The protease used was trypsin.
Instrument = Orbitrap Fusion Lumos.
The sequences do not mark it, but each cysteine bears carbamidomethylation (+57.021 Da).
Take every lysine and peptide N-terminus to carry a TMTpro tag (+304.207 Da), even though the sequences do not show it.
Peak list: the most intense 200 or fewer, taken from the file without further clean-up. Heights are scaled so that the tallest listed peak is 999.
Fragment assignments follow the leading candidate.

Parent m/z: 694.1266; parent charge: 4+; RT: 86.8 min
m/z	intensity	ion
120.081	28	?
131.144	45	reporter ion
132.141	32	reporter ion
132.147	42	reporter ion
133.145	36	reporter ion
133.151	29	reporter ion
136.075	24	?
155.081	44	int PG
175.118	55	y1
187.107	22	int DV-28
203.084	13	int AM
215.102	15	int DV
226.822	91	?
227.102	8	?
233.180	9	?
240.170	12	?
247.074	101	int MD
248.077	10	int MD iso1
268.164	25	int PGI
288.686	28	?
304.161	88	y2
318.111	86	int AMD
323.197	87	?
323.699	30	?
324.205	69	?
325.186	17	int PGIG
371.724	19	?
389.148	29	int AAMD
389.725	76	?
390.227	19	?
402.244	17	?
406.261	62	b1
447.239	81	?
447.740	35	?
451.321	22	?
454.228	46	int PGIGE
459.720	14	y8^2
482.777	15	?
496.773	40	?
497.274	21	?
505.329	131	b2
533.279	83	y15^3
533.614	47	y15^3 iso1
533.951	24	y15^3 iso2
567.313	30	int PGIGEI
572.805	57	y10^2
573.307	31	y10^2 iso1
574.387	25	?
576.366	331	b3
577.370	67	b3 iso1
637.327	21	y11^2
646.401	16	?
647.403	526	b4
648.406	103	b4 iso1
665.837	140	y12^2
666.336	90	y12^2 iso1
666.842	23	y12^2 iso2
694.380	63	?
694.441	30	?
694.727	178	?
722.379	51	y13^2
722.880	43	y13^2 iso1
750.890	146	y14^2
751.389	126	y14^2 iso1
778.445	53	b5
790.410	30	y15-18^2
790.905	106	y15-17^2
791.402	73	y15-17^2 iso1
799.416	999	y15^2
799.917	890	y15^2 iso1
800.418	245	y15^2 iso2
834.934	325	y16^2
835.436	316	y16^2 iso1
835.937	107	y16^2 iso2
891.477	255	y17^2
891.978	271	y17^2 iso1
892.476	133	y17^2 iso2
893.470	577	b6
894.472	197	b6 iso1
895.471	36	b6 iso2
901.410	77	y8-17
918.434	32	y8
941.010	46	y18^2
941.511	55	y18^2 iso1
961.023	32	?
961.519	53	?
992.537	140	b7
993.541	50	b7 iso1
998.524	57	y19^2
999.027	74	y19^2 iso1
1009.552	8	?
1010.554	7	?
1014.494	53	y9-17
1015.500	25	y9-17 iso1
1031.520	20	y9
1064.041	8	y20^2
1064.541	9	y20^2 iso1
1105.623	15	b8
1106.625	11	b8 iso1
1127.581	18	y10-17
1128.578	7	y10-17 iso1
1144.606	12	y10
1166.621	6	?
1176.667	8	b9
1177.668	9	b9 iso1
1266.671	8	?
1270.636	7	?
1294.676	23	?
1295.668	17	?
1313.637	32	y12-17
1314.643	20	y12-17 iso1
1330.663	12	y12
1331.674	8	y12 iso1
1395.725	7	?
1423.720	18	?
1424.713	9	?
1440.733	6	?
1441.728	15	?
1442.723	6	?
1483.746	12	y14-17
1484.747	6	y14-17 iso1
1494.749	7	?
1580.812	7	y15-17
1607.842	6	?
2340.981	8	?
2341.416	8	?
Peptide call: TVAAMDVLAPGIGEIIGGSQREER (confidence 99%)
PTMs: only the fixed ones
Chemical formula: C112[13C]7H202N32[15N]2O39S
Calculated monoisotopic mass: 2772.4765 Da
Bonds covered: 18 of 23
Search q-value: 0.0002
Measured neutral mass: 2772.477 Da
Residues whose order the peaks leave open: G17-E22